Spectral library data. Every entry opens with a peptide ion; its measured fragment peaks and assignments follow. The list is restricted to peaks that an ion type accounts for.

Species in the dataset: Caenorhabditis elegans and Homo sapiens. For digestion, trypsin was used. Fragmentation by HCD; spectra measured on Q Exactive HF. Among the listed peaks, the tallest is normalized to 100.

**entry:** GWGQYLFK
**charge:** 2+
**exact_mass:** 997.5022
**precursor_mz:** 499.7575
- 84.04, 8.1 "imm. Q-NH3"
- 84.08, 23.2 "imm. K-NH3"
- 86.10, 100.0 "imm. L/I"
- 120.08, 23.2 "imm. F"
- 129.10, 16.0 "y1-H2O"
- 130.09, 15.3 "y1-NH3"
- 136.08, 10.5 "imm. Y"
- 147.11, 19.9 "y1"
- 216.11, 40.0 "a2"
- 244.11, 12.7 "b2"
- 294.18, 15.5 "y2"
- 349.15, 11.1 "int GQY"
- 407.26, 5.3 "y3"
- 570.32, 7.6 "y4"
- 755.41, 14.5 "y6"
Probability correct: 99%

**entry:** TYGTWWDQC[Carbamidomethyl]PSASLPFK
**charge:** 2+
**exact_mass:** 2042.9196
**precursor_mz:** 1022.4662
- 147.11, 33.4 "y1"
- 159.09, 47.9 "imm. W"
- 217.13, 16.8 "int PF-CO"
- 237.12, 58.4 "a2"
- 245.13, 20.8 "int PF"
- 265.12, 27.5 "b2"
- 294.18, 28.0 "y2"
- 322.14, 15.9 "b3"
- 391.23, 100.0 "y3"
- 405.18, 13.5 "b4-H2O"
- 423.18, 9.9 "b4"
- 504.32, 15.1 "y4"
- 591.25, 10.6 "b5-H2O"
- 846.47, 54.8 "y8"
- 1006.49, 44.6 "y9"
- 1117.54, 12.8 "y10-NH3"
- 1134.56, 25.6 "y10"
- 1249.58, 50.2 "y11"
- 1435.67, 41.3 "y12"
Probability correct: 99%